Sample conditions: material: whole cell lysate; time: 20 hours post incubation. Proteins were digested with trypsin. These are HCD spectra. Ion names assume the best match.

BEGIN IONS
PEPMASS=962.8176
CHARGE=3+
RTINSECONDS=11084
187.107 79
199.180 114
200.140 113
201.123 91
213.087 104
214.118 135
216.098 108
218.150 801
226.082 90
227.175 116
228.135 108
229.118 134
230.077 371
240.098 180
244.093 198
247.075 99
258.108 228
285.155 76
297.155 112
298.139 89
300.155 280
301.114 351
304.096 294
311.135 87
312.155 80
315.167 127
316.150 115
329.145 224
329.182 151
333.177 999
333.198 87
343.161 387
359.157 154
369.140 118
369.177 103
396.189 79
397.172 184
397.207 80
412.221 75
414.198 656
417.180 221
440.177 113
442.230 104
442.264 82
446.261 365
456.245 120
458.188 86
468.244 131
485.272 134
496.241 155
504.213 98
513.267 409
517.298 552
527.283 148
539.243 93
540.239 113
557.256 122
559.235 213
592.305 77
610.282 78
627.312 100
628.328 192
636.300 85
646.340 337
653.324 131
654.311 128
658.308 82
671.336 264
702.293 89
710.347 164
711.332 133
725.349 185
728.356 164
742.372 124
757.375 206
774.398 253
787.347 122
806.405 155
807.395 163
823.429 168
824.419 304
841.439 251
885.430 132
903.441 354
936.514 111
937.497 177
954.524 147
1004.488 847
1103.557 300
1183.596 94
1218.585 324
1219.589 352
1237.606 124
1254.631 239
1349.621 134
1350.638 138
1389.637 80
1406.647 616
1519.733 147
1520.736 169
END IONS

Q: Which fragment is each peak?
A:
mz,ion
218.150,y2 +AK
333.177,y3 +D
446.261,y4 +I
517.298,y5 +A
646.340,y6 +E
774.398,y7 +Q
903.441,y8 +E
1004.488,y9 +T
1103.557,y10 +V
1218.585,y11 +D
1349.621,y12 +M
1406.647,y13 +G
1519.733,y14 +L
300.155,b3 +AVE
414.198,b4 +N
513.267,b5 +V
627.312,b6 +N
728.356,b7 +T
841.439,b8 +L
954.524,b9 +I
1183.596,b11 +ND
1254.631,b12 +A
200.140,y2-H2O
201.123,y2-NH3
315.167,y3-H2O
316.150,y3-NH3
628.328,y6-H2O
757.375,y7-NH3
885.430,y8-H2O
396.189,b4-H2O
397.172,b4-NH3
496.241,b5-NH3
610.282,b6-NH3
710.347,b7-H2O
711.332,b7-NH3
823.429,b8-H2O
824.419,b8-NH3
936.514,b9-H2O
937.497,b9-NH3
1237.606,b12-NH3
485.272,a5
199.180,int. LI-CO
214.118,int. NV
216.098,int. NT
226.082,int. EN-H2O
227.175,int. LI
228.135,int. IN
229.118,int. VE
230.077,int. ND
240.098,int. EQ-H2O
244.093,int. EN
247.075,int. MD
258.108,int. EQ
301.114,int. NDA
304.096,int. GMD
311.135,int. QEA-H2O
329.145,int. QEA
329.182,int. NTL
343.161,int. VEN
359.157,int. TEQ
417.180,int. LGMD
442.230,int. VENV
442.264,int. NTLI
456.245,int. LIND
458.188,int. EQEA
1219.589,y11 isotope
1520.736,y14 isotope

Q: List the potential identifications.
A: AVENVNTLINDALLGMDVTEQEAIDAK 99%